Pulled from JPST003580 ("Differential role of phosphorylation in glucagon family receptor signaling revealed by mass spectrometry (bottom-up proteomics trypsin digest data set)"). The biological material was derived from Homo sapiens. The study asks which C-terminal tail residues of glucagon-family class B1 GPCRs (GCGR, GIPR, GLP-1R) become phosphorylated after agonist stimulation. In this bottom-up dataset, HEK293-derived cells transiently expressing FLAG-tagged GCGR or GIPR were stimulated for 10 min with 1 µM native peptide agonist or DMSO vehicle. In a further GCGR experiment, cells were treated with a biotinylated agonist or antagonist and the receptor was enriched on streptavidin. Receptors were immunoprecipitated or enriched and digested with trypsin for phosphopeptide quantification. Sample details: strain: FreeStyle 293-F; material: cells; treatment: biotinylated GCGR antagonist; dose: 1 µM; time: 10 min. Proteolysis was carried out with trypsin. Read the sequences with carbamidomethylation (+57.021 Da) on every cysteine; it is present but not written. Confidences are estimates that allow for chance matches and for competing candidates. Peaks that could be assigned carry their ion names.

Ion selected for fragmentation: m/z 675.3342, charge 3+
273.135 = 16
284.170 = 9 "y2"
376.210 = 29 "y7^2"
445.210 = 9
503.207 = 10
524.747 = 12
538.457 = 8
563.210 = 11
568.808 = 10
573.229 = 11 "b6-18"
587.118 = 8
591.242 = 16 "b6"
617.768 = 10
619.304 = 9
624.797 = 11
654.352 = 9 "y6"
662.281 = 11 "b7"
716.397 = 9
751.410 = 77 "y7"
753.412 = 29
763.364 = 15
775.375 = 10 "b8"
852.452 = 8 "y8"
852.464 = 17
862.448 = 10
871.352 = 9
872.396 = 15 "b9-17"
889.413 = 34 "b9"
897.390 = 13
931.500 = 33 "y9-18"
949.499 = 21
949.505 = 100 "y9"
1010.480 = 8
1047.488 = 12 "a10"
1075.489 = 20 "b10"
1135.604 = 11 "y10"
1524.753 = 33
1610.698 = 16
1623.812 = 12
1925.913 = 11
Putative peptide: VGDFGDAINWPTPGEIAHK
Reliability: very high
Elemental formula: C92H134N24O28
Matched intensity: 56%
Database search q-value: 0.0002
Protein: La-related protein 1 (LARP1, Q6PKG0)
Position in protein: 167-185
Species: Homo sapiens
Residues whose order the peaks leave open: V1-D6, G14-A17, H18-K19